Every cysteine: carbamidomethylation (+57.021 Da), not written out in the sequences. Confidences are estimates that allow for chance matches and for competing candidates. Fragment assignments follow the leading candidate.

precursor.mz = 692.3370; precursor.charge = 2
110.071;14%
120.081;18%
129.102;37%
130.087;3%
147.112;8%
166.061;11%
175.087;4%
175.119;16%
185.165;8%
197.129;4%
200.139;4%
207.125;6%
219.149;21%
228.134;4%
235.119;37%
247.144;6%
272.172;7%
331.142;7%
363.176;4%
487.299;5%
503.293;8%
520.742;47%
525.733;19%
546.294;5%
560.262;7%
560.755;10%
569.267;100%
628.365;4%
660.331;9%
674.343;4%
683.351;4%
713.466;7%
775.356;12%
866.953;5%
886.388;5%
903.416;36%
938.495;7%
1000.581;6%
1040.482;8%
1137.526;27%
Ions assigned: immonium H = 110.071, immonium F = 120.081, y1 = 175.119, int(VP) = 197.129, int(PH-CO) = 207.125, a2 = 219.149, int(PH) = 235.119, b2 = 247.144, int(PHQ) = 363.176, y8(2+) = 520.742, y4 = 546.294, y9-H2O(2+) = 560.262, y9-NH3(2+) = 560.755, y9(2+) = 569.267, y5 = 660.331, y6 = 775.356, y7-NH3 = 886.388, y7 = 903.416, y8 = 1040.482, y9 = 1137.526
Potential peptides:
1) FVPHQDNELER - confident, 99%
PTMs: none
Chemical formula: C60H90N18O20
Intensity explained: 71%
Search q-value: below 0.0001
Precursor neutral mass: 1382.659 Da

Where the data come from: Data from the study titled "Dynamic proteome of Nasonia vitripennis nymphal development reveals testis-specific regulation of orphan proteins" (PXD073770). The sample was sourced from Nasonia vitripennis. Protein cleavage by trypsin. MS/MS acquired on Q Exactive HF.